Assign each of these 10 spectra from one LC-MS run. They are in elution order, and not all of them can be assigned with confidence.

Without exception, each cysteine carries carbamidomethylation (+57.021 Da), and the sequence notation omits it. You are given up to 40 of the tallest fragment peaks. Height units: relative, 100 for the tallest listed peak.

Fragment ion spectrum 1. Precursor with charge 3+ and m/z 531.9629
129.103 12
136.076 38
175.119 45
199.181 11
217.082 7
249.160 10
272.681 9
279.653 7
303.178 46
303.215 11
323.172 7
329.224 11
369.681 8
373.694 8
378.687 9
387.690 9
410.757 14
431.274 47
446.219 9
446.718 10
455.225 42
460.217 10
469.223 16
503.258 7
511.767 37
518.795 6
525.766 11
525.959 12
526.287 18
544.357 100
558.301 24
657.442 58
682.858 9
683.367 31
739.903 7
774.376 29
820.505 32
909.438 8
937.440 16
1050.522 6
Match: not identified

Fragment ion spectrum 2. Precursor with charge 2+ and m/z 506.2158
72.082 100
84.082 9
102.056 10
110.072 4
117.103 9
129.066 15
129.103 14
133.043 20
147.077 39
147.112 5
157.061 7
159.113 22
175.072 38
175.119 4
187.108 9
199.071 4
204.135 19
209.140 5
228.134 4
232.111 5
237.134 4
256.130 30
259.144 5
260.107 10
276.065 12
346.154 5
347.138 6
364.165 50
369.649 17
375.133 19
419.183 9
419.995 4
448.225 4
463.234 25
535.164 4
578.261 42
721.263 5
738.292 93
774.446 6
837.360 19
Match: no peptide assigned

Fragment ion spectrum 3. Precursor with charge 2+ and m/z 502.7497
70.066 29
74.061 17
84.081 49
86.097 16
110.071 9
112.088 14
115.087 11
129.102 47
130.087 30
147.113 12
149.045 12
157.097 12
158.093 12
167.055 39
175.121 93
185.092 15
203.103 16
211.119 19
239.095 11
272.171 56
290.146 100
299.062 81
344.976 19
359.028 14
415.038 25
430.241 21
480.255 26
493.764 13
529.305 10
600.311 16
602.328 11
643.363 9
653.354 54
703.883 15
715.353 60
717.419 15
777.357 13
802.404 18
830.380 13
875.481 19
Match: ARFGAPDDR
Conf.: toss-up, 60%
Explained peaks: 70.066 -> immonium P | 112.088 -> immonium R-NH3 | 158.093 -> y1-NH3 | 175.121 -> y1 | 211.119 -> b2-NH3 | 290.146 -> y2 | 715.353 -> b7 | 777.357 -> y7 | 830.380 -> b8

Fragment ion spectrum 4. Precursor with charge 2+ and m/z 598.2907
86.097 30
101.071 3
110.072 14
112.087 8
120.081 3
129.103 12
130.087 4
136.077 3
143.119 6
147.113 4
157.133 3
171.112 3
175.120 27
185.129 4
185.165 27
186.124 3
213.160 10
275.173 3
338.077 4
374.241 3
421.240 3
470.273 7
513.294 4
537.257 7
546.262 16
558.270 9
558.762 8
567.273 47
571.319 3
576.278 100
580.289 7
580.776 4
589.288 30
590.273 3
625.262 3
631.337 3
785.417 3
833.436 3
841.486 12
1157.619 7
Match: no confident match

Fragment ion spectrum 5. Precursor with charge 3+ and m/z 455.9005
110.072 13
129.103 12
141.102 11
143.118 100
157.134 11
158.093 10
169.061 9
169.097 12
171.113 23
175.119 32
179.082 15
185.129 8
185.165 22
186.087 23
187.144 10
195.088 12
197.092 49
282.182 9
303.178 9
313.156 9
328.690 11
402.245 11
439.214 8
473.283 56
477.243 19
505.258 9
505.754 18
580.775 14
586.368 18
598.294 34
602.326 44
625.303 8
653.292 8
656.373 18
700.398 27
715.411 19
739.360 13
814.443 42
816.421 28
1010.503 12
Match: no reliable match

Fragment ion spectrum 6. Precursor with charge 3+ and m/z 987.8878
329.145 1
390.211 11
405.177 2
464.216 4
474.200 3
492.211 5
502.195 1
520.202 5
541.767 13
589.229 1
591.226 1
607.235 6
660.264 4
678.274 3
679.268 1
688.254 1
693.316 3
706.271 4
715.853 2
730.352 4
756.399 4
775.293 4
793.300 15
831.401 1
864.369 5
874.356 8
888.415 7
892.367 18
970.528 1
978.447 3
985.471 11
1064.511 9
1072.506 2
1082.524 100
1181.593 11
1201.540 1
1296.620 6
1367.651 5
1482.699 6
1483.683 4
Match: no confident match
Part of the spectrum fits: SPSGYDADVPPGTGPADTGGR, charge 2, m/z 987.45; its peaks: 329.145 -> b4 | 390.211 -> y4 | 492.211 -> b5 | 607.235 -> b6 | 678.274 -> b7 | 730.352 -> y8 | 793.300 -> b8 | 831.401 -> y9 | 888.415 -> y10 | 892.367 -> b9 | 985.471 -> y11 | 1082.524 -> y12 | 1181.593 -> y13 | 1296.620 -> y14 | 1367.651 -> y15

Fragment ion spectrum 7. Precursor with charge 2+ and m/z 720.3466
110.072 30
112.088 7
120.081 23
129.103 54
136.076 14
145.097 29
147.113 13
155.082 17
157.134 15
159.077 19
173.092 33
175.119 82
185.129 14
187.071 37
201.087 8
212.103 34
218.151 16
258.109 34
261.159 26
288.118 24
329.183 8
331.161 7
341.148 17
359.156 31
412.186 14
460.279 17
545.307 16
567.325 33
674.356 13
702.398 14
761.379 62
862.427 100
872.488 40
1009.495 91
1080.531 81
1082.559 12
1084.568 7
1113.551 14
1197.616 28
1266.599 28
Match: no confident match
Part of the spectrum fits: ATGEAFTSEQLER, charge 2, m/z 719.84; its peaks: 173.092 -> b2 | 175.119 -> y1 | 359.156 -> b4 | 545.307 -> y4 | 761.379 -> y6 | 862.427 -> y7 | 1009.495 -> y8 | 1080.531 -> y9 | 1266.599 -> y11

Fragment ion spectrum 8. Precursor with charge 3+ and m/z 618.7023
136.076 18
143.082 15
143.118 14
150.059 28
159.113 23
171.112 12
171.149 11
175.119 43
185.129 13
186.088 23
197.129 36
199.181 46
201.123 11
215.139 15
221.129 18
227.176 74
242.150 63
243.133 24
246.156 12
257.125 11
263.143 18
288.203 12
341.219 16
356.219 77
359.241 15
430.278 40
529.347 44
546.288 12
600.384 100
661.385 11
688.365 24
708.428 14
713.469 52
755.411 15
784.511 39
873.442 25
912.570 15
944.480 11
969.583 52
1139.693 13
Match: none found

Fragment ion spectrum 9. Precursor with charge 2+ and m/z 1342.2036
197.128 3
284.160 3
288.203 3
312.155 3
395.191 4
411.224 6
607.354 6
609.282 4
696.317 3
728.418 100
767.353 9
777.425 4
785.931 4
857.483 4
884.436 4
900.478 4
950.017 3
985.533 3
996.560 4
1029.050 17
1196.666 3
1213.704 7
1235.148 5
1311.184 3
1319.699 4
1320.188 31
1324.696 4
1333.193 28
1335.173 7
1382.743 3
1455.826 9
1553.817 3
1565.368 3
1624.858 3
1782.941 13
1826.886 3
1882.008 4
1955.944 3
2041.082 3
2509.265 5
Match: unassigned

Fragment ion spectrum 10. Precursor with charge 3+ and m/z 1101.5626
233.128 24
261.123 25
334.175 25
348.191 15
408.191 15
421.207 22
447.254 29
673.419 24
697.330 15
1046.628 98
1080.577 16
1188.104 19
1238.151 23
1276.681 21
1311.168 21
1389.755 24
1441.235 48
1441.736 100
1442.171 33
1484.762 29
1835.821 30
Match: unknown
Part of the spectrum fits: GYISPYFVTDADRQEAVLDDPYILIVNSK, charge 3, m/z 1101.23; its peaks: 334.175 -> b3 | 421.207 -> b4 | 447.254 -> y4 | 1046.628 -> y9 | 1276.681 -> y11 | 1389.755 -> y12

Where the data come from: Biological source: Frankia alni ACN14a. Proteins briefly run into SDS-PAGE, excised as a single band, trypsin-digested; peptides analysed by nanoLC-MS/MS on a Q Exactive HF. Recorded for this sample: strain: ACN14a. Proteolysis: trypsin.